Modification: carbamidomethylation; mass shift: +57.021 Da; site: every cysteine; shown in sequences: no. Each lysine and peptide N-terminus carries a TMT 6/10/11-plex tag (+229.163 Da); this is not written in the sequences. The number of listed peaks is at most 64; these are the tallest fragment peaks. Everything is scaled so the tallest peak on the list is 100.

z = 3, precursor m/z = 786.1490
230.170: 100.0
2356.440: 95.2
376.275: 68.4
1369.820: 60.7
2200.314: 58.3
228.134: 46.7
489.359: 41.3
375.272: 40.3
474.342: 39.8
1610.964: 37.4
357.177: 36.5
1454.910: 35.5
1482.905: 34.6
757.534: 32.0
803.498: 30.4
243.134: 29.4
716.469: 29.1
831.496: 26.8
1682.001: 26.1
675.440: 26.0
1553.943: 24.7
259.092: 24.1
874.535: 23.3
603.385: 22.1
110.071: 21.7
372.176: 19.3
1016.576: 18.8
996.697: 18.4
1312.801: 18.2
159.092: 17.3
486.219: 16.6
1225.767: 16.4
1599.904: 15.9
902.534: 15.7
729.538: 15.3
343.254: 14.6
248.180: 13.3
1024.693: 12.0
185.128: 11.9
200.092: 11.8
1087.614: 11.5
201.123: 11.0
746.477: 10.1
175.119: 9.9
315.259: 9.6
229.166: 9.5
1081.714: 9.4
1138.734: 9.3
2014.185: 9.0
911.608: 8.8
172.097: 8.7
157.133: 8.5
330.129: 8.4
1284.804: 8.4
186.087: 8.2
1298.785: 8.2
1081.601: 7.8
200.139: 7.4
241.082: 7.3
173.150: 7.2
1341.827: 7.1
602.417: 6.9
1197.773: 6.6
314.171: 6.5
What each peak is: [(376.275, "y1"), (489.359, "y2"), (675.440, "y3"), (746.477, "y4"), (803.498, "y5"), (874.535, "y6"), (1599.904, "y15"), (2014.185, "y17"), (343.254, "b1"), (757.534, "b3"), (911.608, "b5"), (1024.693, "b6"), (1081.714, "b7"), (1138.734, "b8"), (1225.767, "b9"), (1312.801, "b10"), (1369.820, "b11"), (1482.905, "b12"), (1553.943, "b13"), (1610.964, "b14"), (1682.001, "b15"), (315.259, "a1"), (729.538, "a3"), (996.697, "a6"), (1197.773, "a9"), (1284.804, "a10"), (1341.827, "a11"), (1454.910, "a12"), (2356.440, "precursor"), (228.134, "internal GLG"), (159.092, "W immonium"), (230.170, "whole tag")]
First choice: LGKPGLGGSSGLAGAWLK (confident, 99%)
Molecular formula: C100[13C]12H185N24[15N]3O27 | Share of listed intensity explained: 61% | Cleavages seen: 15 of 17 | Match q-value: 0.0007 | Protein: Methylated-DNA--protein-cysteine methyltransferase (MGMT, P16455) | Protein positions: 176-193 | Organism: Homo sapiens | Neutral mass: 2355.425 Da

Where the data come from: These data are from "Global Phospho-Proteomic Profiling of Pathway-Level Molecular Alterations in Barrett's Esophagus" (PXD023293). The sample was prepared from Homo sapiens. Recorded for this sample: material: esophageal biopsy; multiplexed: Barrett's esophagus, paired adjacent normal and non-Barrett's control biopsies. The sample was digested using trypsin. Instrument | Q Exactive HF-X. Peaks come from MaxQuant's processed lists, in which most multiply charged fragments are given as 1+.